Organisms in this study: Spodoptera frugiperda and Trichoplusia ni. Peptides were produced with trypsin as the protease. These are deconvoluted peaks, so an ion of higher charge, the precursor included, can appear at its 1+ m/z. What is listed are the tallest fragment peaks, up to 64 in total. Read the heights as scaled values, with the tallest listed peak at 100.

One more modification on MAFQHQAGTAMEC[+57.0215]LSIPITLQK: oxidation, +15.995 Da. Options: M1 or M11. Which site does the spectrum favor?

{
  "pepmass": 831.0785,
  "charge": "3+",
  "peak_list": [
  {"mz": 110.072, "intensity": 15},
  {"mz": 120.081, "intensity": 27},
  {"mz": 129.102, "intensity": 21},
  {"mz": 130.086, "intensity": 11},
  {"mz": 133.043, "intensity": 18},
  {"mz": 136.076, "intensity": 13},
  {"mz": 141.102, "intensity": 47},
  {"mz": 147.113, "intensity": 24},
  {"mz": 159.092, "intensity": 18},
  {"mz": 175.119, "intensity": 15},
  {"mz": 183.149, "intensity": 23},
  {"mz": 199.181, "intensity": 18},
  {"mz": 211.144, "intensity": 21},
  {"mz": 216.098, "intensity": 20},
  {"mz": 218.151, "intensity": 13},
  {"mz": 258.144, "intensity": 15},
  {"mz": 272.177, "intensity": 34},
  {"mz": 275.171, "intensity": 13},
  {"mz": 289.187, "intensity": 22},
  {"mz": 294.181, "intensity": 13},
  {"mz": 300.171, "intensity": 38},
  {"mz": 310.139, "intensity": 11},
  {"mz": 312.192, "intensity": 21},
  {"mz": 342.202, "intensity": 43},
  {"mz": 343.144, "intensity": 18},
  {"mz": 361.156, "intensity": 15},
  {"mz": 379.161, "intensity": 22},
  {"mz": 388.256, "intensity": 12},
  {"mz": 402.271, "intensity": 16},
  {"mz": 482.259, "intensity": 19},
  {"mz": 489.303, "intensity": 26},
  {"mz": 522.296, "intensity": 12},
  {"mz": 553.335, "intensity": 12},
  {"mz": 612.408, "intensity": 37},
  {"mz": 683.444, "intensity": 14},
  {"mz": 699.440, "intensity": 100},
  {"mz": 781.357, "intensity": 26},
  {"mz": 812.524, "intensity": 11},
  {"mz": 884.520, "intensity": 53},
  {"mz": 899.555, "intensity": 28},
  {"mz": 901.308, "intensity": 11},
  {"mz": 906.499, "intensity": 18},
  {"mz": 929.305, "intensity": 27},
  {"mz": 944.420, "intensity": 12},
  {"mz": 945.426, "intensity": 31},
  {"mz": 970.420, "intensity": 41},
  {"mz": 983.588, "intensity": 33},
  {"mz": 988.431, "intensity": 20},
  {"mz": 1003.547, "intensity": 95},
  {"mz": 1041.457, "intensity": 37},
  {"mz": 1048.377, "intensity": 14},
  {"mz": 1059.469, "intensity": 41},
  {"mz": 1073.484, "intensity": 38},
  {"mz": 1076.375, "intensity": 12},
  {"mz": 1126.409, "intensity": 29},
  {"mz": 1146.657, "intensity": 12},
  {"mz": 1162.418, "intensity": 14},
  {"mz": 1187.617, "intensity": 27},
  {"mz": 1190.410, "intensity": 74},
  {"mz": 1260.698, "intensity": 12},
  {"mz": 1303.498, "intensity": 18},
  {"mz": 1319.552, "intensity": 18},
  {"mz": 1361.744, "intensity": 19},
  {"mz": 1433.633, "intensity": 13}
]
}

Result: site M1, M[+15.9949]AFQHQAGTAMEC[+57.0215]LSIPITLQK. Judged by b9 at 988.431 and b10 at 1059.469, the fit is to M1 and not to M11.

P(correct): 99%
Peak assignments: 110.072 is immonium H; 120.081 is immonium F; 129.102 is y1-H2O; 130.086 is y1-NH3; 133.043 is immonium C(cam); 147.113 is y1; 258.144 is y2-NH3; 275.171 is y2; 294.181 is PIT-H2O internal; 312.192 is PIT internal; 343.144 is C[+57.0215]LS-H2O internal; 361.156 is C[+57.0215]LS internal; 388.256 is y3; 489.303 is y4; 553.335 is PITLQ internal; 699.440 is y6; 812.524 is y7; 899.555 is y8; 945.426 is b17^2; 970.420 is b9-H2O; 988.431 is b9; 1041.457 is b10-H2O; 1059.469 is b10; 1319.552 is b12